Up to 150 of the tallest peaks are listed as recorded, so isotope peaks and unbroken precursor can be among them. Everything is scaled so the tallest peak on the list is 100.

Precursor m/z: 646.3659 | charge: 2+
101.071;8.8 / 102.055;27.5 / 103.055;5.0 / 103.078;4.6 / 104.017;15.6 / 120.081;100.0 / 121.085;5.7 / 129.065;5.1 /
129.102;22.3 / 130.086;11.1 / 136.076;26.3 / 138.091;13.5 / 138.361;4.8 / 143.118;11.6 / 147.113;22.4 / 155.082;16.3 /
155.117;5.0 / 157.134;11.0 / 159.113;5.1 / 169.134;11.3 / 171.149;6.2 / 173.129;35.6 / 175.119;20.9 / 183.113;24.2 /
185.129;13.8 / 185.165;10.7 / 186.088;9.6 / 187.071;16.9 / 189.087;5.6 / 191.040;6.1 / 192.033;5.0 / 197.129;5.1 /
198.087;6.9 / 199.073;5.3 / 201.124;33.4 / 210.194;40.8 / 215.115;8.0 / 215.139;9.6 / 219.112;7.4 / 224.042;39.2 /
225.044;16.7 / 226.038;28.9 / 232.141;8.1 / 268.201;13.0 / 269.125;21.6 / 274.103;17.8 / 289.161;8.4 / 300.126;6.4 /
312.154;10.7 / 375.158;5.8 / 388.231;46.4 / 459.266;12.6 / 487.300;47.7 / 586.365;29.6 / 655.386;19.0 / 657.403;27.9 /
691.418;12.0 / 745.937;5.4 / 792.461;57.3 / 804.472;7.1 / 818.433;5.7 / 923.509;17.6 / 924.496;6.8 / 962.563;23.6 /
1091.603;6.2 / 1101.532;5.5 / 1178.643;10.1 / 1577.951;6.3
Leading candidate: LSEGITFNGLLK
Estimated probability: 99%
Modified residues: none
Formula: C59H98N14O18
Calculated monoisotopic mass: 1290.7184 Da
Share of listed intensity explained: 37%
From protein: Surfactin synthase subunit 3 (srfAC, Q08787)
Location: 308-319
Taxon: Bacillus subtilis
Order not shown by the fragments: G4-I5, F7-L11
Annotated peaks:
102.06	E immonium
120.08	F immonium
121.09	F immonium+i
129.10	y1-18
130.09	y1-17
147.11	y1
173.13	a2
183.11	b2-18
201.12	b2
274.10	internal-SEG
312.15	b3-18
691.42	y6
792.46	y7
962.56	y9
1091.60	y10
1178.64	y11

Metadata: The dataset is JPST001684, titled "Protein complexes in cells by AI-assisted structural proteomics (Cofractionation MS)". Organism(s): Bacillus subtilis subsp. subtilis str. 168. Sample details: strain: 168. enzyme=trypsin. Spectra were acquired on Q Exactive.